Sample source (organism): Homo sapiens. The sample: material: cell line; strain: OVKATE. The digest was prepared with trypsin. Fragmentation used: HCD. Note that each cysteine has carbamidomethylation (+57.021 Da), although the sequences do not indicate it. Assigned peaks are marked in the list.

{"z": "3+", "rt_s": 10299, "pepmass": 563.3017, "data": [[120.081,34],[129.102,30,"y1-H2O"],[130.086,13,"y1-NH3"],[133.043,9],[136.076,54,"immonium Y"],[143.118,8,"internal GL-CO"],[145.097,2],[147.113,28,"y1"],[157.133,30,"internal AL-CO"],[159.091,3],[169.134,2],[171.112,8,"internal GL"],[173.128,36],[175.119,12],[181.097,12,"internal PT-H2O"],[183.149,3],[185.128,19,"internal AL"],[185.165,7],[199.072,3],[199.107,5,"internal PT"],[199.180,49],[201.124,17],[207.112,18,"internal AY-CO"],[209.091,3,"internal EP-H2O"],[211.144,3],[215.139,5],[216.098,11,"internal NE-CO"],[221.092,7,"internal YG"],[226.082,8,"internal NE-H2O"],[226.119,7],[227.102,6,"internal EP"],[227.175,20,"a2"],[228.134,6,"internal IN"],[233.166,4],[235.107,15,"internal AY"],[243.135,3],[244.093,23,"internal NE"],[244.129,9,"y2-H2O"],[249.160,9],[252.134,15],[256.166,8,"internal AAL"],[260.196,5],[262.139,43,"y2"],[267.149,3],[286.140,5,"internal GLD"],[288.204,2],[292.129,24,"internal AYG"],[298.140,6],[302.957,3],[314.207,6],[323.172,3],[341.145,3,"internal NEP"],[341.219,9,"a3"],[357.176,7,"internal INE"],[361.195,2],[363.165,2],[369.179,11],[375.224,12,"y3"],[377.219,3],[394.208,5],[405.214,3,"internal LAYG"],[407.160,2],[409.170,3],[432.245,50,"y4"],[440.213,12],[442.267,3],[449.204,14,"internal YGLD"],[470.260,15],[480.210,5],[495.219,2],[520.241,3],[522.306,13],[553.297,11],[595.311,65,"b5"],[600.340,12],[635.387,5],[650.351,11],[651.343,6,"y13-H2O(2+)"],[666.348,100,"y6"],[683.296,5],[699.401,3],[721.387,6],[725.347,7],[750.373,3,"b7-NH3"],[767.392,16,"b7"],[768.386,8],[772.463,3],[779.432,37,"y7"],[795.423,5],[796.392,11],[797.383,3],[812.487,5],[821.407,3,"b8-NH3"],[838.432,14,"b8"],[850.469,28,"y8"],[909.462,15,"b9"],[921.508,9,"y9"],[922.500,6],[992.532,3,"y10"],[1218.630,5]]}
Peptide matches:
  [Acetyl]-VINEPTAAALAYGLDK - 99%
Modified residues: acetylation on the N-terminus
Molecular formula: C76H122N18O25
Precursor mass error: +0.2 ppm
Cleavages seen: 10 of 15
From protein: Stress-70 protein, mitochondrial (HSPA9, P38646)
Organism: Homo sapiens
Observed mass: 1686.883 Da